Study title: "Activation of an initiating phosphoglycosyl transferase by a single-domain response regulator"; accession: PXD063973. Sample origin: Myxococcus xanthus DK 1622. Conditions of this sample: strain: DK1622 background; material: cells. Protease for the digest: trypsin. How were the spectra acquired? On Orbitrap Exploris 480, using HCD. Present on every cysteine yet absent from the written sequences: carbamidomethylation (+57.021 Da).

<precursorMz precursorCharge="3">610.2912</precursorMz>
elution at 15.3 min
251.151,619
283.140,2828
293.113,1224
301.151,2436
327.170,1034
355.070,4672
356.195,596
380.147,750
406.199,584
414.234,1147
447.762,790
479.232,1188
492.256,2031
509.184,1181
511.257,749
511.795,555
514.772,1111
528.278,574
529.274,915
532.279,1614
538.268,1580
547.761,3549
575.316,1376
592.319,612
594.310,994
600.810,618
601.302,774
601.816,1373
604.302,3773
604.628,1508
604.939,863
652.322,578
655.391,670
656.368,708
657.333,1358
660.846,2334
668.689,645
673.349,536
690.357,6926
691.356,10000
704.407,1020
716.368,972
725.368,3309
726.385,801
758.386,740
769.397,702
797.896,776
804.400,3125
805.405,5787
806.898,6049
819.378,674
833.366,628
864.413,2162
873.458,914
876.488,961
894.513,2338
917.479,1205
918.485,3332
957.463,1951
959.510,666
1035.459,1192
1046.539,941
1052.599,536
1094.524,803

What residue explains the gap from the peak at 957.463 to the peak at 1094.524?
Observed difference: 137.061. Matching residue: histidine (H). Residue mass: 137.059.

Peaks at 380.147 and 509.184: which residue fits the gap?
Subtraction gives 129.037, which matches the residue mass of glutamate (E) (129.043).

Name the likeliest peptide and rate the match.
TDYEILHGMGHGEGGKK - confident, 99%

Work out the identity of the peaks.
y6 = 575.32; y8 = 769.40; y10 = 957.46; y10²⁺ = 479.23; y11 = 1094.52; y11²⁺ = 547.76; y12²⁺ = 604.30; y13²⁺ = 660.85; y14²⁺ = 725.37; y15²⁺ = 806.90; y15³⁺ = 538.27; y16²⁺ = 864.41; b3 = 380.15; b4 = 509.18; y14-H2O²⁺ = 716.37; y15-H2O²⁺ = 797.90; b16-NH3²⁺ = 833.37; int. YEI = 406.20
Probably co-isolated: ATQLNPTPGYR, 2+, precursor 609.32. Ions: b3 = 301.15; b4 = 414.23; y4 = 492.26; b5 = 528.28; y6 = 690.36; y7 = 804.40; y8 = 917.48